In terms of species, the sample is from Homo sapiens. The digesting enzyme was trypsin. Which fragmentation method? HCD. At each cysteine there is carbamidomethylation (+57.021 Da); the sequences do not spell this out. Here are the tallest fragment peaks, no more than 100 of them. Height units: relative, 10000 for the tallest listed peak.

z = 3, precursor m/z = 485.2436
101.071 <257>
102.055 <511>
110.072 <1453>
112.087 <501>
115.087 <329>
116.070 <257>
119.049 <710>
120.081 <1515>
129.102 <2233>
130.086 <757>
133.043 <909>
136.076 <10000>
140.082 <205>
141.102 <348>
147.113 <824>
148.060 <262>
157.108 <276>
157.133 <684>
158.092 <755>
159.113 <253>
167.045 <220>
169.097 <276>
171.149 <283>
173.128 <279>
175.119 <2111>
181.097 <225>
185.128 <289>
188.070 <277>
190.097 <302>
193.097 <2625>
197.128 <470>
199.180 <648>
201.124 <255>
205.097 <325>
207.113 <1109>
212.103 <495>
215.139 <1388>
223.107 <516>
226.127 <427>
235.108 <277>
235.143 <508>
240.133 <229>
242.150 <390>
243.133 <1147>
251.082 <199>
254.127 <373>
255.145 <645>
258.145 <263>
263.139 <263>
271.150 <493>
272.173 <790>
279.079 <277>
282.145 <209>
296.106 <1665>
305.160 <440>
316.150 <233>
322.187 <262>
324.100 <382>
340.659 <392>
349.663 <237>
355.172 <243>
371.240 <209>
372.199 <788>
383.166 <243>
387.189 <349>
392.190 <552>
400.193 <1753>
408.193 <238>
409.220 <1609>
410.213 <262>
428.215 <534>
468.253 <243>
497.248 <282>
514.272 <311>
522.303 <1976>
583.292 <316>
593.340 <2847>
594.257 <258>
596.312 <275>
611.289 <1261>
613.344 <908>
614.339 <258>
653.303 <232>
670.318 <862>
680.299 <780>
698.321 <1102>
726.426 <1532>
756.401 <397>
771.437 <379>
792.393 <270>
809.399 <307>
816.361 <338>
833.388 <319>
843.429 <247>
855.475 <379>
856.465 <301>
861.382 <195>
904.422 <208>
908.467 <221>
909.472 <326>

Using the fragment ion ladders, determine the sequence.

Precursor at m/z 485.2436 and 3+, hence neutral mass 1452.709 Da.

Reading from the C-terminal end, the y series starts at water plus a proton (19.018):
y1 175.119: +156.101 = R
y2 322.187: +147.068 = F
y3 409.220: +87.033 = S
y4 522.303: +113.083 = L/I
y5 593.340: +71.037 = A
y6 756.401: +163.061 = Y
y7 843.429: +87.028 = S
Last y ion to whole peptide (MH+): 610.29 = a gap (residues unknown)

Here is the b series, read from the N-terminus and starting from a proton (1.007):
b2 271.150: +270.143 = a gap that may be N + R (this step gives no order)
b3 400.193: +129.043 = E
b4 497.248: +97.055 = P
b5 611.289: +114.041 = N
b6 698.321: +87.032 = S
b7 861.382: +163.061 = Y

Putting the steps together: [270.143 Da]EPNSYALSFR. This is not a full sequence. L = Leu or Ile.

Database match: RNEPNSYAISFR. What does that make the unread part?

270.143 = RN (calculated 270.144)
The whole peptide comes to 1452.711 Da, against 1452.709 measured.

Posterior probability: 99%
Marked peaks:
E immonium: 102.055
R-NH3 immonium: 112.087
F immonium: 120.081
Y immonium: 136.076
y1-H2O: 157.108
int. AI-CO: 157.133
y1-NH3: 158.092
int. IS-CO: 173.128
y1: 175.119
int. AI: 185.128
int. IS: 201.124
int. YA-CO: 207.113
int. PN: 212.103
int. YA: 235.108
b2-NH3: 254.127
b2: 271.150
y2-NH3: 305.160
y2: 322.187
b6-H2O++: 340.659
b6++: 349.663
a3: 372.199
b3-NH3: 383.166
y3-NH3: 392.190
b3: 400.193
y3: 409.220
b4: 497.248
y4: 522.303
y10-H2O++: 583.292
y5: 593.340
b5-NH3: 594.257
b5: 611.289
b6: 698.321
y6: 756.401
a7: 833.388
y7: 843.429
b7: 861.382